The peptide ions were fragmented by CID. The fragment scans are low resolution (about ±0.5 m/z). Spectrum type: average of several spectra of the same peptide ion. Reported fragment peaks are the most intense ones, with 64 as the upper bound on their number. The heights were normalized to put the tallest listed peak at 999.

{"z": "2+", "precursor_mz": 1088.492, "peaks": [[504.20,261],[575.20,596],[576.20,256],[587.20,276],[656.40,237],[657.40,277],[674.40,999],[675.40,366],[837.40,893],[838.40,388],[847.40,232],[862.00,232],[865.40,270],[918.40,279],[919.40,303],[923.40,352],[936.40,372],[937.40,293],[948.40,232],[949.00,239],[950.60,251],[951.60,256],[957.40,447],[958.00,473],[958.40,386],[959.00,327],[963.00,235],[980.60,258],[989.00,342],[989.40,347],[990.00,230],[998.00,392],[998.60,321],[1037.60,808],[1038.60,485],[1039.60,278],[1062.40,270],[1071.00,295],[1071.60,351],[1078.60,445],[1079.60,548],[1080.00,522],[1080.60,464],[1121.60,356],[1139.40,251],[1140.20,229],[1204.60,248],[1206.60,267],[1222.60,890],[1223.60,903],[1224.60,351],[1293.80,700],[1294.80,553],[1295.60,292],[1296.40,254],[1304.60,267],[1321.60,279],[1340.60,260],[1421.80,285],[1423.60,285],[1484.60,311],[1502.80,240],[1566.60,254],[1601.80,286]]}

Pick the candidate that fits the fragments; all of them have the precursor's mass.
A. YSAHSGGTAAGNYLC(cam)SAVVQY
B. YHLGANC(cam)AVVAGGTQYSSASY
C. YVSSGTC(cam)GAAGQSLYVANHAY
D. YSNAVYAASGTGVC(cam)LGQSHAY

YVSSGTC(cam)GAAGQSLYVANHAY (C). b and y ions matched to peaks: 3 for A, 4 for B, 14 for C and 2 for D.

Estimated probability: 99%
Fragment ions: 504.20 y4, 575.20 y5, 576.20 y5 M+1, 656.40 y6-H2O, 657.40 y6-NH3, 674.40 y6, 675.40 y6 M+1, 837.40 y7, 838.40 y7 M+1, 865.40 b9-H2O, 936.40 b10-H2O, 950.60 y8, 957.40 y19++, 998.00 b20++ or y20-H2O++, 1037.60 y9, 1038.60 y9 M+1, 1079.60 precursor-H2O++, 1139.40 b12, 1204.60 y11-H2O, 1222.60 y11, 1293.80 y12, 1294.80 y12 M+1, 1321.60 b14-H2O, 1421.80 y14, 1502.80 b15, 1601.80 b16